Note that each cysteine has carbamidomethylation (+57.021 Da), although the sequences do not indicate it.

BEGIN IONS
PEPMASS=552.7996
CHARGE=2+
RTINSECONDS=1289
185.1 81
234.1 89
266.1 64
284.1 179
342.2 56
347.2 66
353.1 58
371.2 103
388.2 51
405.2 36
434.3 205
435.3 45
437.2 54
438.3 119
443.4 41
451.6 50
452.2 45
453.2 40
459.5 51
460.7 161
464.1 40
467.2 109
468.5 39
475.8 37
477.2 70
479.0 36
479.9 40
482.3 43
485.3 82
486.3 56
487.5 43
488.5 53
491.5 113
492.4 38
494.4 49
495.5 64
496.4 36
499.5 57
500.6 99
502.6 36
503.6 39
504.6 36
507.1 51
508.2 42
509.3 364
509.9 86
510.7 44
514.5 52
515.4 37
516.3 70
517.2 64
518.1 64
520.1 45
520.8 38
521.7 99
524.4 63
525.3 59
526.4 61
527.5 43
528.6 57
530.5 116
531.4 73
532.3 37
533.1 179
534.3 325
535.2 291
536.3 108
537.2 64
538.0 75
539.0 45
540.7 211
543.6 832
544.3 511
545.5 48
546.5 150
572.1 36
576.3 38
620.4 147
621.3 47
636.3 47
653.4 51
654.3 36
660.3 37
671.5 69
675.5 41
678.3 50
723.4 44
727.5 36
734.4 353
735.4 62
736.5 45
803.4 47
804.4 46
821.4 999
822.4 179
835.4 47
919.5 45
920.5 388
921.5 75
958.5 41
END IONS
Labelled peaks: 234.1 = y(2); 347.2 = y(3); 434.3 = y(4); 620.4 = y(6); 734.4 = y(7); 821.4 = y(8); 920.5 = y(9); 460.7 = y(9) 2+; 509.3 = y(10) 2+; 185.1 = b(2); 284.1 = b(3); 371.2 = b(4); 485.3 = b(5); 958.5 = b(10); 516.3 = y(5)-NH3; 803.4 = y(8)-H2O; 266.1 = b(3)-H2O; 353.1 = b(4)-H2O; 467.2 = b(5)-H2O; 653.4 = b(7)-H2O; 543.6 = p-H2O 2+; 435.3 = y(4) 13C; 621.3 = y(6) 13C; 735.4 = y(7) 13C; 822.4 = y(8) 13C; 921.5 = y(9) 13C
First choice: SPVSNSVSLSK, probability 99%
Modified residues: none; Chemical formula: C46H81N13O18; Matched intensity: 48%; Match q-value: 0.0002

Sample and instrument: The sample: run type: standard; material: synthetic tryptic peptide pool. The fragmentation method was CID, and the measurements were made on Orbitrap Fusion ETD. Fragment tolerance: 0.5 m/z. Material: synthetic peptides.